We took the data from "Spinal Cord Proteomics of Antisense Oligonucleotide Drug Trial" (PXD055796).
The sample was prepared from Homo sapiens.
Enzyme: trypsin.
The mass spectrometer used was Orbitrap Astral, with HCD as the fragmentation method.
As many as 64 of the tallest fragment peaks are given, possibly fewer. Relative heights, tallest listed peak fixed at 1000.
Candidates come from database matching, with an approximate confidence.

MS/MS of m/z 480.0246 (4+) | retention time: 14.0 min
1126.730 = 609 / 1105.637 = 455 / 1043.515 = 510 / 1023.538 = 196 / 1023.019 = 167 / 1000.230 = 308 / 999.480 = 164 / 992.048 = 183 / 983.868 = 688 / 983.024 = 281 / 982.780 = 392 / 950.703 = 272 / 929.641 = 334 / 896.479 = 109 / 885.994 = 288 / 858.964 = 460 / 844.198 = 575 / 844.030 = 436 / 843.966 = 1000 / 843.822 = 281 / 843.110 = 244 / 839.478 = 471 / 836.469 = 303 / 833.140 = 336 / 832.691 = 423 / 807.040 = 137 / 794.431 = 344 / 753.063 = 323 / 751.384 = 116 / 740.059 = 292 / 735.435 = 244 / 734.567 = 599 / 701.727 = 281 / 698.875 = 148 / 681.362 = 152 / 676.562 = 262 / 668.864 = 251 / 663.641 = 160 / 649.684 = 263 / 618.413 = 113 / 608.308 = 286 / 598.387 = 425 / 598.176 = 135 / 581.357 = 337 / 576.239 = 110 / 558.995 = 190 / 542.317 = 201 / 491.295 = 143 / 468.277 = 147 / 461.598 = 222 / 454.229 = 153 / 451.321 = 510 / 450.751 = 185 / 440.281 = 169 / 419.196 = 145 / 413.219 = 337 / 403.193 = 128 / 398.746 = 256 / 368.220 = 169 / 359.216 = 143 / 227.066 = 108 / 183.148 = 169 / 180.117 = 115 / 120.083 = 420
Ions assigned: y1 451.321 | y2 598.387 | y9^2 668.864 | b1 468.277 | b2 581.357 | b4 735.435 | a1 440.281 | imm F 120.083
Proposed peptides:
1) [+304.2071]-YLPGPLQDMFK[+304.2071] - probable
Elemental formula: C78[13C]14H143N15[15N]4O22S; Monoisotopic mass: 1916.0727 Da; Mass error: -1.8 ppm; Intensity explained: 14%; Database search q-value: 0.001; Protein: Complexin-2 (CPLX2, Q6PUV4); Species: Homo sapiens; Measured neutral mass: 1916.069 Da